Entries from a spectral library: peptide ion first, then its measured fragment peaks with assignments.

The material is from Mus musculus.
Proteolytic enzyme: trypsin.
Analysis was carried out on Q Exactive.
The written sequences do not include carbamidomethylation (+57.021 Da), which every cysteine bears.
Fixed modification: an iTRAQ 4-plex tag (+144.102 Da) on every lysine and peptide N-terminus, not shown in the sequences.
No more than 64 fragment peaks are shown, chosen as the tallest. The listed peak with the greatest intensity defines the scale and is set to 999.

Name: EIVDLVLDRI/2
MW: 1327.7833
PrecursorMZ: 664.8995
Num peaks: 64
110.071 90
120.081 298
121.585 67
136.076 926
145.109 472 cleaved tag
149.593 122
149.603 95
149.612 289
149.645 332
149.655 141
149.666 137
149.674 86
151.474 71
154.047 104
154.483 75
159.091 168
175.119 459
185.165 85
201.123 97 internal DL-CO
212.482 85
212.589 83
213.087 216
217.082 126
228.052 843
229.118 139 internal DL
246.157 502 a1
271.176 168 y2-NH3
274.152 999 b1
288.203 748 y2
288.672 84
291.214 609
313.140 108
320.676 96
328.187 260 internal IVD
341.136 179
348.236 875
359.242 139 a2
368.193 110
387.237 551 b2
403.230 141 y3
440.112 96
441.271 172 internal IVDL
461.320 452
464.066 104
484.169 100
486.306 447 b3
504.314 142
601.331 905 b4
608.352 656
615.383 648 y5
686.423 102 a5
714.416 417 b5
728.467 936 y6
730.408 194
804.865 124
824.464 256
826.466 115 y7-NH3
829.479 408
843.495 602 y7
942.566 718 y8
1055.644 476 y9
1071.607 354
1135.906 90
1184.691 986
Confidence in the match: high, 99%

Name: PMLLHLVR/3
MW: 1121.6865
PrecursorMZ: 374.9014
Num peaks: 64
110.071 657 imm(H)
112.087 41 imm(R-NH3)
120.081 131
130.086 41
130.097 30
136.076 76
140.031 39
142.098 34
144.106 41
145.108 160 cleaved tag
147.113 42
153.102 120
158.092 194 y1-NH3
171.121 49
173.128 44
175.002 49
175.119 999 y1
183.076 65
185.165 116 internal LV-CO
188.151 35
200.103 132
202.130 48
207.138 48
210.041 44
213.135 109
213.160 40 internal LV
223.155 125 internal LH-CO
228.052 122
229.101 102
229.129 53
232.141 39
242.162 125 b1
246.156 51
251.150 199 internal LH
257.161 67 y2-NH3
260.136 98
262.668 103 y4(2+)
268.140 31
269.124 58
274.187 175 y2
285.205 46
286.151 93
291.214 118
303.178 91
332.209 54
339.177 80
340.161 64
345.206 171 a2
352.233 31
357.188 72
364.234 75 internal LLH
370.244 44 y3-NH3
373.202 314 b2
387.271 288 y3
404.297 34
458.292 272 a3
486.286 326 b3
507.303 44 y4-NH3
524.330 149 y4
571.377 54 a4
599.372 92 b4
637.415 62 y5
750.497 64 y6
881.539 60 y7
Confidence in the match: high, 99%

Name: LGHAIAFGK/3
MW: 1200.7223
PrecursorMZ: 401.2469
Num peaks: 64
110.071 507 imm(H)
120.081 443 imm(F)
136.076 122
145.108 328 cleaved tag
145.114 45
157.134 128 internal AI-CO
158.092 125
159.091 33
161.104 35
163.118 59
167.093 65 internal GH-CO
175.119 493
185.128 51 internal AI
189.091 105
191.118 81
195.088 36 internal GH
195.159 42
197.129 33
199.181 48
202.129 44
212.643 750
226.641 673 b3(2+)
228.182 90
230.198 76 a1
246.193 45
248.161 85
258.193 161 b1
262.159 157 b4(2+)
271.176 55
274.179 130
280.177 35
288.203 41
291.215 579 y1
301.198 33
304.703 171
315.215 120 b2
346.234 46
348.236 999 y2
350.225 33
354.214 33
362.252 48
375.199 42
388.195 94
404.299 43
416.260 48
418.995 41
424.279 599 a3
450.270 44
452.274 905 b3
483.342 54
487.263 37
487.299 47
495.306 538 y3
511.337 42
523.311 372 b4
529.347 47
531.305 48
545.340 44
557.318 41
566.342 421 y4
570.268 72
656.351 92
657.442 147
658.425 109
Confidence in the match: high, 99%

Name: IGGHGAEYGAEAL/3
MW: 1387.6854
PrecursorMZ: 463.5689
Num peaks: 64
102.055 144 imm(E)
110.071 165 imm(H)
120.081 222
132.102 395 y1
136.076 559 imm(Y)
145.109 270 cleaved tag
158.092 82
159.092 152
163.119 81
173.129 73
175.119 280
201.087 82 internal AE
203.139 158 y2
228.052 94
241.154 91
249.160 129
255.151 205 b4(2+)
258.667 100
260.136 88
274.187 91
283.662 645 b5(2+)
291.214 500
305.183 188
319.180 581 b6(2+)
340.194 76
341.018 131
342.018 294
343.015 97
348.236 482
359.028 102
360.029 267
364.185 108
369.704 250
383.702 999 b7(2+)
387.211 88
419.273 210
430.089 119
435.261 84
438.283 144
442.230 209 y5-H2O
451.236 204
465.233 215 b8(2+)
473.277 107
481.301 126 a4
484.739 81 b9-H2O(2+)
493.744 758 b9(2+)
509.295 183 b4
516.254 283
516.326 276
518.293 84
566.328 233
587.327 105
592.270 85
615.322 261
617.362 86
622.876 140
637.354 163 b6
651.346 222
671.360 77
688.326 87
762.394 81
766.397 223 b7
781.401 99
986.483 90 b9
Confidence in the match: high, 99%